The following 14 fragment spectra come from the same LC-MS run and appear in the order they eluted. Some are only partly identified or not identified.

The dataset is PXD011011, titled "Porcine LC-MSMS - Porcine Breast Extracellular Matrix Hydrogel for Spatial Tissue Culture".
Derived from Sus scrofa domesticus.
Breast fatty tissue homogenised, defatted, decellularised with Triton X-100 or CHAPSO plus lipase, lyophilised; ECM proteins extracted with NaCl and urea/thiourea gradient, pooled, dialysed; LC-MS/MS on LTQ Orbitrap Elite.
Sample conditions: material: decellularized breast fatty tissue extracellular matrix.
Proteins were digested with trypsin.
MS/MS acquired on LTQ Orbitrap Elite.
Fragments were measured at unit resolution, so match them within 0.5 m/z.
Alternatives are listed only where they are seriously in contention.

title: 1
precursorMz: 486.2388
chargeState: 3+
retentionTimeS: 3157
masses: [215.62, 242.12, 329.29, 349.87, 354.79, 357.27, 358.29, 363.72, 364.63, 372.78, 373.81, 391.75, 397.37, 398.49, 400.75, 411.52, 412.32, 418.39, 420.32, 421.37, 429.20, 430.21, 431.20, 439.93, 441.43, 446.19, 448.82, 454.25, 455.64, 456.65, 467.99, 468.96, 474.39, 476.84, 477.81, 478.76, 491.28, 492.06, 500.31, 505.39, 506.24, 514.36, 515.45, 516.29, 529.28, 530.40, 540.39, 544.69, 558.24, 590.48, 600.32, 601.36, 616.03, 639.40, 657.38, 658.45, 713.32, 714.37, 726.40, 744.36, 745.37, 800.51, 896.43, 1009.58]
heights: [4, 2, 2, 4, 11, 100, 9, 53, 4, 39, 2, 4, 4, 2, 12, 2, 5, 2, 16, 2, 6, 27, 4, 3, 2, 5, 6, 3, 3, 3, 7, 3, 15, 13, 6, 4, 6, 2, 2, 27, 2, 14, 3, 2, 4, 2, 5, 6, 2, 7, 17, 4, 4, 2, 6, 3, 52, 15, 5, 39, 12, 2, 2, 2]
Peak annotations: 215.62 = y4++ | 242.12 = y2-H2O+ | 329.29 = b7++ | 357.27 = y7++ | 363.72 = b8-H2O++ | 372.78 = b8++ | 400.75 = y8++ | 420.32 = b9-H2O++ or y9-H2O++ | 430.21 = y4+ | 431.20 = y4+ 13C | 505.39 = b11-H2O++ | 514.36 = b11++ | 600.32 = y6+ or b6+ | 657.38 = b7+ | 658.45 = b7+ 13C | 713.32 = y7+ | 714.37 = y7+ 13C | 744.36 = b8+ | 745.37 = b8+ 13C | 800.51 = y8+ | 896.43 = b10-H2O+
Interpretation: GERGEAGSP[Oxidation]GIP[Oxidation]GP[Oxidation]K
Confidence in the match: likely

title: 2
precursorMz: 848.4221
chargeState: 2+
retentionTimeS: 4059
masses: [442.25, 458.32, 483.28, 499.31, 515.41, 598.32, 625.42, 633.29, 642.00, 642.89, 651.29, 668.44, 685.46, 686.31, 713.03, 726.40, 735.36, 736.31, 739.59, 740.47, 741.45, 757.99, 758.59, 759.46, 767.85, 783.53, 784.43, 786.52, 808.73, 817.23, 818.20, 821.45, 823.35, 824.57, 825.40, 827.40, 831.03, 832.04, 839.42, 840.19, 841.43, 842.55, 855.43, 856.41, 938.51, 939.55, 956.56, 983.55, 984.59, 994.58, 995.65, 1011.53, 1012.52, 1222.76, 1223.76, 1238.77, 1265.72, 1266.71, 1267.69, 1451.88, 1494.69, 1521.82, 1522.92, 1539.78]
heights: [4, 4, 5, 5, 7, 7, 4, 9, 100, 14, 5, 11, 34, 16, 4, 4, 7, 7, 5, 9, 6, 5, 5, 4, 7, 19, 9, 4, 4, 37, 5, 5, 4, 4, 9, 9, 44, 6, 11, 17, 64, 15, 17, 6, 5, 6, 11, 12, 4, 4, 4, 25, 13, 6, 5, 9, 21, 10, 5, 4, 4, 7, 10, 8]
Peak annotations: 458.32 = y4+ | 499.31 = a6+ | 515.41 = y5+ | 642.00 = y13++ | 668.44 = y7-NH3+ | 685.46 = y7+ | 686.31 = y7+ 13C | 740.47 = b8+ | 824.57 = y9-NH3+ | 839.42 = parent-H2O++ | 841.43 = y9+ | 842.55 = y9+ 13C | 855.43 = b9+ | 856.41 = b9+ 13C | 938.51 = y10-H2O+ | 939.55 = y10-NH3+ | 956.56 = y10+ | 983.55 = a11+ | 994.58 = b11-NH3+ | 1011.53 = b11+ | 1012.52 = b11+ 13C | 1238.77 = b14+ | 1265.72 = y13-NH3+ | 1266.71 = y13-NH3+ 13C | 1539.78 = y16+
Interpretation: GVAGEP[Oxidation]GRDGVP[Oxidation]GGP[Oxidation]GLR
Confidence in the match: likely

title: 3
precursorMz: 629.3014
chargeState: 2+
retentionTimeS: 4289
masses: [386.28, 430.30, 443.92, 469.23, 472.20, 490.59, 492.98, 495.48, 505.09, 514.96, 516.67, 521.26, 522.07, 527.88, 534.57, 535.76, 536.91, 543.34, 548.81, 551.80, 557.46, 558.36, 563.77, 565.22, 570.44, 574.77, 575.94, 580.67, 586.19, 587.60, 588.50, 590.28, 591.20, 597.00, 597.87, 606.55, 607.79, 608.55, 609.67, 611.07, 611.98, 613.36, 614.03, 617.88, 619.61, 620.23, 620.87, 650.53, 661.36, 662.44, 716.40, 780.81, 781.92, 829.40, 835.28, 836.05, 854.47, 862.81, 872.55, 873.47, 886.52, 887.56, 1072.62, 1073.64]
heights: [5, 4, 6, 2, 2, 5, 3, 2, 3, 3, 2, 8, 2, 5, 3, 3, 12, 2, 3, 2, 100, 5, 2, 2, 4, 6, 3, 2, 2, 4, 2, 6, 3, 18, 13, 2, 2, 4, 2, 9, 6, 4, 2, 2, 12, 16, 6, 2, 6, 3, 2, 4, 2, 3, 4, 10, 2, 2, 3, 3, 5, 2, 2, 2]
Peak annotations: 386.28 = y4+ | 469.23 = b6+ | 557.46 = y13++ | 590.28 = y6+ | 591.20 = y6+ 13C | 620.23 = parent-H2O++ | 661.36 = y7+ | 662.44 = y7+ 13C | 854.47 = b11-H2O+ | 872.55 = b11+ | 886.52 = y10+ | 887.56 = y10+ 13C
Interpretation: GSP[Oxidation]GGPGAAGFPGGR
Confidence in the match: likely

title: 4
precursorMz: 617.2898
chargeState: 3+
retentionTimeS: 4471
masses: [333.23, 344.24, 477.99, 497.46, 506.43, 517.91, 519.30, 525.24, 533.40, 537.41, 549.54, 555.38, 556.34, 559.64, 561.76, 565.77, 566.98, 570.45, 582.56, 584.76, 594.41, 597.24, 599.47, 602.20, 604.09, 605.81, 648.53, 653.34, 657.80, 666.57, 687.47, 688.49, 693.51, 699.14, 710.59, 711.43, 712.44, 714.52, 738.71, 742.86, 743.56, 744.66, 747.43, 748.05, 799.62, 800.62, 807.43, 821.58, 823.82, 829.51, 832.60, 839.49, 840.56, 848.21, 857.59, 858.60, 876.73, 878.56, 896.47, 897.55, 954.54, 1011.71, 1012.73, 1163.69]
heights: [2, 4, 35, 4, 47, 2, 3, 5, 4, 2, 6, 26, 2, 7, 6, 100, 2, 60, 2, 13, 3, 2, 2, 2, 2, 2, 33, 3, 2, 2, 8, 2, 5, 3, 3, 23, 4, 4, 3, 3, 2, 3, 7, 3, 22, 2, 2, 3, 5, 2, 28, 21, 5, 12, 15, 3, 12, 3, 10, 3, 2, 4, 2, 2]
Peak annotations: 344.24 = y7++ | 477.99 = y10++ | 506.43 = y11++ | 519.30 = y5+ | 537.41 = b6-H2O+ | 555.38 = b6+ | 556.34 = b6+ 13C | 570.45 = y12++ | 582.56 = b13++ | 594.41 = b7-H2O+ | 648.53 = y14++ | 687.47 = y7+ | 688.49 = y7+ 13C | 693.51 = b8-H2O+ | 699.14 = y15++ | 711.43 = b8+ | 712.44 = b8+ 13C | 747.43 = y16++ | 821.58 = b9-H2O+ | 832.60 = y18++ | 839.49 = b9+ | 857.59 = y9+ | 858.60 = y9+ 13C | 896.47 = b10+ | 897.55 = b10+ 13C | 954.54 = y10+ | 1011.71 = y11+ | 1012.73 = y11+ 13C | 1163.69 = b13+
Interpretation: GEP[Oxidation]GPTGVQGPP[Oxidation]GPAGEEGK
Confidence in the match: likely

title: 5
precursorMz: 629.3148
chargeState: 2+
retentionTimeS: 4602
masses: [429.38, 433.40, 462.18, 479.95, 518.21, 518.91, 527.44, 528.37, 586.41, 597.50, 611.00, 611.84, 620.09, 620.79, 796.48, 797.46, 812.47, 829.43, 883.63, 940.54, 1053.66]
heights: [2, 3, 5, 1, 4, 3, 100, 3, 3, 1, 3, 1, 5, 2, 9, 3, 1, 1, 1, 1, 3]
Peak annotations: 429.38 = y5+ | 433.40 = y10-H2O++ | 462.18 = b5+ | 527.44 = y12++ | 528.37 = y6+ | 796.48 = y9+ | 797.46 = y9+ 13C | 829.43 = b9+ | 1053.66 = y12+
Interpretation: GFP[Oxidation]GSPGNVGPAGK
Confidence in the match: toss-up

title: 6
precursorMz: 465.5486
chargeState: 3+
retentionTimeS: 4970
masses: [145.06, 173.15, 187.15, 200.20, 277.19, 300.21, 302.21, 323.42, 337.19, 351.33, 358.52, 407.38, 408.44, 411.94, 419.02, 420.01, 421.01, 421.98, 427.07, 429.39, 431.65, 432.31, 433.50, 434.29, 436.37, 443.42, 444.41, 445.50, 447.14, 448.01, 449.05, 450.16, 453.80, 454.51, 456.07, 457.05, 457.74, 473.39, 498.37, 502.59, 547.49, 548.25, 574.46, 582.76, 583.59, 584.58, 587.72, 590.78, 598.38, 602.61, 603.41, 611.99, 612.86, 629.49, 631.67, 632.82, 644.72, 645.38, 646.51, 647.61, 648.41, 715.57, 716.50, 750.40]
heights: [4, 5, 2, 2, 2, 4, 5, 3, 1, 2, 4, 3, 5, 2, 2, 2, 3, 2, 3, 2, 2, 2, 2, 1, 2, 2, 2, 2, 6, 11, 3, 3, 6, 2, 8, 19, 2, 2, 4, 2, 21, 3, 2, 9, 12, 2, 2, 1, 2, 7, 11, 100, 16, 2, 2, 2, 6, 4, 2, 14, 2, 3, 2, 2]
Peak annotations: 145.06 = a2+ | 173.15 = b2+ | 302.21 = b3+ | 457.05 = y8-H2O++ | 498.37 = y4+ | 547.49 = y9++ | 611.99 = y10++ | 645.38 = y5+ | 646.51 = y5+ 13C | 647.61 = y11++ | 750.40 = b7+
Interpretation: TAEYDVAFGERH
Confidence in the match: near certain
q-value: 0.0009 | Residues the ladder does not order: Y4-A7, G9-H12

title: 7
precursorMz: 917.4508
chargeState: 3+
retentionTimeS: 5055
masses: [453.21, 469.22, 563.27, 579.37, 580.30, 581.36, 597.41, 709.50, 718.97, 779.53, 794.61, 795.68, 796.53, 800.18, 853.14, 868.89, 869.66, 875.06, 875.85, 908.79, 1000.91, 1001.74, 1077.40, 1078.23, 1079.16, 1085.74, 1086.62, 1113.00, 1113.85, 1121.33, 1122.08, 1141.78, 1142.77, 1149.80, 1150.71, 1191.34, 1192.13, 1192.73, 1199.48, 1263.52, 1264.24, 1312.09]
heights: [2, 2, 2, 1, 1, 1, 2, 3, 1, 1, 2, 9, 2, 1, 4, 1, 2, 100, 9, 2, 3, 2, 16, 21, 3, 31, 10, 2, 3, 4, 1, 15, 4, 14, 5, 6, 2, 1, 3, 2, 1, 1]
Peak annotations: 597.41 = b8+ | 709.50 = y16++ | 794.61 = y28+++ | 795.68 = y18++ | 875.06 = y31+++ | 1000.91 = y23++ | 1077.40 = y25++ | 1113.00 = y26++ | 1141.78 = y27++ | 1191.34 = y28++
Interpretation: GAP[Oxidation]GAVGAPGPAGANGDRGEAGPAGPAGPAGPR
Confidence in the match: long shot

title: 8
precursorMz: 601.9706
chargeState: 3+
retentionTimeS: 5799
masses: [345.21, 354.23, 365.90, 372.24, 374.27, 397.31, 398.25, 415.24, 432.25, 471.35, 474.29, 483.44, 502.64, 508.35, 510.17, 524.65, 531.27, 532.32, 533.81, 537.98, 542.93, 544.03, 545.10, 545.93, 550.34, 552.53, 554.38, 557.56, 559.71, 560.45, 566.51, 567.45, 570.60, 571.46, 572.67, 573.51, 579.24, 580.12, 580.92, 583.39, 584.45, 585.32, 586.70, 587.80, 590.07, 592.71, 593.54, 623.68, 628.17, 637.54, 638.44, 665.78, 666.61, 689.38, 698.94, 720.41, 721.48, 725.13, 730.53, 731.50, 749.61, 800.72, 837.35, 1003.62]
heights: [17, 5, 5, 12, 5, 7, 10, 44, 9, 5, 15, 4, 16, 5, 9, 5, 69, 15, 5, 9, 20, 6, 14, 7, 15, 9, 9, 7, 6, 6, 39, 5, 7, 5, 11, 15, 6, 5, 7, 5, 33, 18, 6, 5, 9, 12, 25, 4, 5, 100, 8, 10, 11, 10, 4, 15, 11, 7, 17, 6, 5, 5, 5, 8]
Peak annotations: 345.21 = y3+ | 474.29 = y4+ | 502.64 = b11++ | 531.27 = y5+ | 537.98 = b12++ | 542.93 = y12++ | 550.34 = b6+ | 566.51 = b13++ | 637.54 = b15++ | 665.78 = b16++ | 720.41 = b8+ | 730.53 = b17++ or y8+ | 1003.62 = b11+
Interpretation: GPP[Oxidation]GPQGLP[Oxidation]GLAGAAGEP[Oxidation]GR
Confidence in the match: long shot

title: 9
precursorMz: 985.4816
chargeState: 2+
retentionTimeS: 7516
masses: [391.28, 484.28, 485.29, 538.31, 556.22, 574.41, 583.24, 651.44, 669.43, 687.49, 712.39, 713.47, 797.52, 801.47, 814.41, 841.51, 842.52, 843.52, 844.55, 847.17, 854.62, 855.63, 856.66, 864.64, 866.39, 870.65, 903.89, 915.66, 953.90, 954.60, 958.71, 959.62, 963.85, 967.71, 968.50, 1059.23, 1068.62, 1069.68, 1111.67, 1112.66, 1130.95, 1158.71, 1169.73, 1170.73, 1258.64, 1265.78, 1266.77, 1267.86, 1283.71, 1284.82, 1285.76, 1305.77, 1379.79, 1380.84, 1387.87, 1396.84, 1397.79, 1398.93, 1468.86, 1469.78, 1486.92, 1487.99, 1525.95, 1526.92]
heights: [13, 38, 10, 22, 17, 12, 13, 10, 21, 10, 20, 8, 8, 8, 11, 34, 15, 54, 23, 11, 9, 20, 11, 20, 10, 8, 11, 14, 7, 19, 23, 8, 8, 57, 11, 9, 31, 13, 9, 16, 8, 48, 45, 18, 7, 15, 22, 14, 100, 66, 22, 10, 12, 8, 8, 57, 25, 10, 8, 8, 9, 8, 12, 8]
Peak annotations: 484.28 = y4+ | 485.29 = y4+ 13C | 574.41 = b5+ | 669.43 = b6-H2O+ | 687.49 = b6+ | 712.39 = y6+ | 713.47 = y6+ 13C | 801.47 = b7+ | 841.51 = y7+ | 842.52 = y7+ 13C | 864.64 = y15++ | 954.60 = y8+ | 1068.62 = y9+ | 1069.68 = y9+ 13C | 1111.67 = b10-H2O+ | 1112.66 = b10-NH3+ | 1169.73 = y10+ | 1170.73 = y10+ 13C | 1258.64 = b11+ | 1283.71 = y11+ | 1284.82 = y11+ 13C | 1379.79 = y12-NH3+ | 1380.84 = y12-NH3+ 13C | 1387.87 = b12+ | 1396.84 = y12+ | 1397.79 = y12+ 13C | 1468.86 = b13-H2O+ | 1486.92 = b13+ | 1487.99 = b13+ 13C | 1525.95 = y13+ | 1526.92 = y13+ 13C
Interpretation: ELTTEINTNIEQ[Deamidated]VSSYK
Confidence in the match: near certain
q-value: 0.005 | Residues the ladder does not order: E1-L2, S14-K17

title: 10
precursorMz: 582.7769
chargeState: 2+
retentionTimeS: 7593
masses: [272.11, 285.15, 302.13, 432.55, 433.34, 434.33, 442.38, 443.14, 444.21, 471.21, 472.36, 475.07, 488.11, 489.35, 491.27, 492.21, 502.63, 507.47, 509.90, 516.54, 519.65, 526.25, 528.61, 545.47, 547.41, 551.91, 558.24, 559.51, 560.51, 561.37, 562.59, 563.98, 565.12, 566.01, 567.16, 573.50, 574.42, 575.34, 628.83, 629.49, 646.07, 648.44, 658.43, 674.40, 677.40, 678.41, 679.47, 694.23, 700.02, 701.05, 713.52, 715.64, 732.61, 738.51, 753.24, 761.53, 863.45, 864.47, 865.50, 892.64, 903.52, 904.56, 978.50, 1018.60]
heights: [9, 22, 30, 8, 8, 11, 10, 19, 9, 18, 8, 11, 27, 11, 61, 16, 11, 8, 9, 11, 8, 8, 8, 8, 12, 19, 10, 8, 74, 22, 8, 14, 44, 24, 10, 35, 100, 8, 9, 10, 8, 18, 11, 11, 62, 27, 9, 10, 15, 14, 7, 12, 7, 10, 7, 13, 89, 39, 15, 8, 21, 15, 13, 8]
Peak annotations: 302.13 = b2+ | 434.33 = y4+ | 488.11 = b3+ | 491.27 = y5+ | 492.21 = y5+ 13C | 573.50 = parent-H2O++ | 674.40 = b4+ | 677.40 = y6+ | 678.41 = y6+ 13C | 863.45 = y7+ | 864.47 = y7+ 13C | 978.50 = y8+ | 1018.60 = b8+
Interpretation: WDWWGSTVK
Confidence in the match: near certain
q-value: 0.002 | Protein match: Proproteinase E (LOC110261434, A0A4X1W0T0) | Protein positions: 191-199 | Residues the ladder does not order: S6-V8

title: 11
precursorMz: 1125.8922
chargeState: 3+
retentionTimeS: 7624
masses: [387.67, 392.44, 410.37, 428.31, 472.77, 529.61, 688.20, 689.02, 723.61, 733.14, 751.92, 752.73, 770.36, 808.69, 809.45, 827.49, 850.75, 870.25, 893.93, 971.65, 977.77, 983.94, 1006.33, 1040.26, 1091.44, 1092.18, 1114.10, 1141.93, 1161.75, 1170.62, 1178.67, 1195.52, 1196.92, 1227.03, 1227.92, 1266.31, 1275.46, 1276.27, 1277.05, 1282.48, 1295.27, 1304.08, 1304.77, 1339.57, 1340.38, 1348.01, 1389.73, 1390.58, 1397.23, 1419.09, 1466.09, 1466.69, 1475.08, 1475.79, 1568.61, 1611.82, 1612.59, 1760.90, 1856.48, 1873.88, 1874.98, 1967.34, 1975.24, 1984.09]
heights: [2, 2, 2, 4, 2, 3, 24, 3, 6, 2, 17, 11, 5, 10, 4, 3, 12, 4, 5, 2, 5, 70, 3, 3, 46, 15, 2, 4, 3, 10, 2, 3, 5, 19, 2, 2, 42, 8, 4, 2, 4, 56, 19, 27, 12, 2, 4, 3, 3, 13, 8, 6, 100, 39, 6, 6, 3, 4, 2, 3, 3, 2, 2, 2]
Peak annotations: 387.67 = y7++ | 428.31 = b5+ | 472.77 = y9++ | 688.20 = y13++ | 723.61 = y14++ | 751.92 = y15++ | 770.36 = b9+ | 808.69 = y16++ | 827.49 = b10+ | 850.75 = y26+++ | 983.94 = y31+++ | 1006.33 = y20++ | 1091.44 = y22++ | 1141.93 = y23++ | 1195.52 = b14+ | 1227.03 = y25++ | 1266.31 = y26-H2O++ | 1275.46 = y26++ | 1304.08 = y27++ | 1339.57 = y28++ | 1389.73 = y29++ | 1475.08 = y31++ | 1760.90 = b20+ | 1873.88 = b21+ | 1874.98 = b21+ 13C
Interpretation: GPSGEP[Oxidation]GTAGPP[Oxidation]GTP[Oxidation]GPQGILGAP[Oxidation]GFLGLP[Oxidation]GSRGER
Confidence in the match: long shot

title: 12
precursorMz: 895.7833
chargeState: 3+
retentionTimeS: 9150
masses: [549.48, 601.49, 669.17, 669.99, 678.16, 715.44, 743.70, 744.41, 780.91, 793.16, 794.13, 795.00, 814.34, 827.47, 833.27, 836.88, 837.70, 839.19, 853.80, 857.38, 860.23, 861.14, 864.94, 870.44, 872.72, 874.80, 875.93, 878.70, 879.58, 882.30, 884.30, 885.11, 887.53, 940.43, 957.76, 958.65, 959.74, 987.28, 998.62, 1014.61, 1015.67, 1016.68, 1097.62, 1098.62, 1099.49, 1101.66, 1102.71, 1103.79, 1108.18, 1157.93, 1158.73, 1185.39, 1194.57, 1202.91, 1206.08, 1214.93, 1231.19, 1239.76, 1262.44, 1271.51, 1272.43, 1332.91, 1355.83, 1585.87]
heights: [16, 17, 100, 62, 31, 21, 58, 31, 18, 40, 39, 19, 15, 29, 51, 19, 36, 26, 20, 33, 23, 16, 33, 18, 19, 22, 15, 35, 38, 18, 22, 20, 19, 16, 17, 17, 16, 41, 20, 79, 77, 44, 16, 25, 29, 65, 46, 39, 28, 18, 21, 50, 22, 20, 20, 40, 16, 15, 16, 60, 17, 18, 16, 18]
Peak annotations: 601.49 = y5+ | 678.16 = b14++ | 715.44 = y6+ | 743.70 = b15++ | 793.16 = b16++ | 827.47 = b17-H2O++ | 836.88 = b17++ | 864.94 = b18++ | 882.30 = b9-NH3+ | 940.43 = y8-NH3+ | 958.65 = y18++ | 998.62 = b10+ | 1014.61 = y9+ | 1097.62 = b11+ | 1101.66 = y10+ | 1102.71 = y10+ 13C
Interpretation: TAQGDPAEEVVGTVMVSGNQNDLLLK
Confidence in the match: very likely
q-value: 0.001 | Residues the ladder does not order: T1-E8, E9-V10, G12-V14, N19-Q20, D22-K26

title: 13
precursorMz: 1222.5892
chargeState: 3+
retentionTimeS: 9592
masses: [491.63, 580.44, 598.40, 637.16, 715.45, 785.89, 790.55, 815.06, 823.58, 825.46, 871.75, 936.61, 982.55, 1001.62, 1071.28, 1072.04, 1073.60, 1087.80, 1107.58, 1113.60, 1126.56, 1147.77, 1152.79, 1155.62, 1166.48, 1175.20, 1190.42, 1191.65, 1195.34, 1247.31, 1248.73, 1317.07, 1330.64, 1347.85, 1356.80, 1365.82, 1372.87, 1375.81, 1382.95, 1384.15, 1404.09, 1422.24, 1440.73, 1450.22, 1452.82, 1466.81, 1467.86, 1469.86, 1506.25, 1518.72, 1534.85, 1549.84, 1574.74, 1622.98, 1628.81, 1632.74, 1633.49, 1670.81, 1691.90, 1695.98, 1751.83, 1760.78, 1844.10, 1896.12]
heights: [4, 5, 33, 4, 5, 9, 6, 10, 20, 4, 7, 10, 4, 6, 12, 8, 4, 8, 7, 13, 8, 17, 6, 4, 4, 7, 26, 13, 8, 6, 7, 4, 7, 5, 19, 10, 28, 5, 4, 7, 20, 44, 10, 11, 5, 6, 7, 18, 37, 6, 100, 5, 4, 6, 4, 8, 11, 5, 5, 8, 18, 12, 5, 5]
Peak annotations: 598.40 = y5+ or b7+ | 790.55 = y13++ | 823.58 = y7+ | 936.61 = y8+ | 1001.62 = b12-H2O+ | 1113.60 = y21++ | 1155.62 = b14-H2O+ | 1175.20 = b27++ | 1247.31 = y24++ | 1248.73 = b28++ | 1356.80 = b30-H2O++ | 1365.82 = b30++ or b16-H2O+ | 1372.87 = y27++ | 1422.24 = b31++ | 1440.73 = b17+ | 1506.25 = y30++ | 1534.85 = y31++ or b33++ | 1622.98 = b35-H2O++ | 1632.74 = y33++ | 1691.90 = b20+ | 1695.98 = b36++ | 1760.78 = b37++
Interpretation: TGDAGPVGPP[Oxidation]GPPGPP[Oxidation]GPPGPPSGGFDFSFLPQPPQEK
Confidence in the match: long shot
Other candidates: TGDAGPVGPP[Oxidation]GPP[Oxidation]GPPGPPGPPSGGFDFSFLPQPPQEK, long shot; TGDAGPVGPP[Oxidation]GPPGP[Oxidation]PGPPGPPSGGFDFSFLPQPPQEK, long shot

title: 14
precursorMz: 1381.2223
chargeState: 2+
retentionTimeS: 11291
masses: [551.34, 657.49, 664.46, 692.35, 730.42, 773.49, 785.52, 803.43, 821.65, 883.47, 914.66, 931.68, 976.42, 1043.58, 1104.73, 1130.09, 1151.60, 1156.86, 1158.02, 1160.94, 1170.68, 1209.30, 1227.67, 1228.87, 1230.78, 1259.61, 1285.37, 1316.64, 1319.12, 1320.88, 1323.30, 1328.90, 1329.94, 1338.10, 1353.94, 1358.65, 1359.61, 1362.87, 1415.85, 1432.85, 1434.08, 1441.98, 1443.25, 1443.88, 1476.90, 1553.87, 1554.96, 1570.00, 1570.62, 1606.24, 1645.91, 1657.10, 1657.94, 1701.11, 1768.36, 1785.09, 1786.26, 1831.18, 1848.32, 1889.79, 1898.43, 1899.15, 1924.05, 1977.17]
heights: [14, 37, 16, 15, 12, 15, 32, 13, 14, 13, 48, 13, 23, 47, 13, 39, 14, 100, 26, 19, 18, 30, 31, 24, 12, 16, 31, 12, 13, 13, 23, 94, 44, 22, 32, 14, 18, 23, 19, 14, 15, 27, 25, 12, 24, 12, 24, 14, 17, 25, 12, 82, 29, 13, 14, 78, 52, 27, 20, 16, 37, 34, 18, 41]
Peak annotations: 551.34 = b4+ | 657.49 = y5+ | 664.46 = b5+ | 785.52 = y6+ | 914.66 = y7+ | 976.42 = b8+ | 1043.58 = y8+ | 1104.73 = b9+ | 1156.86 = y9+ | 1158.02 = y9+ 13C | 1160.94 = y20-H2O++ | 1227.67 = y10+ | 1328.90 = y11+ | 1329.94 = y11+ 13C | 1415.85 = b12-NH3+ | 1432.85 = b12+ | 1441.98 = y12+ | 1570.00 = y13+ | 1657.10 = y14+ | 1657.94 = y14+ 13C | 1701.11 = b15-NH3+ | 1785.09 = y15+ | 1786.26 = y15+ 13C | 1898.43 = y16+
Interpretation: YC[Carbamidomethyl]VQLAQIQSQITALEEQLQQIR isolated at M+1
Confidence in the match: near certain
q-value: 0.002 | Residues the ladder does not order: Y1-Q4, A6-Q7, L19-R23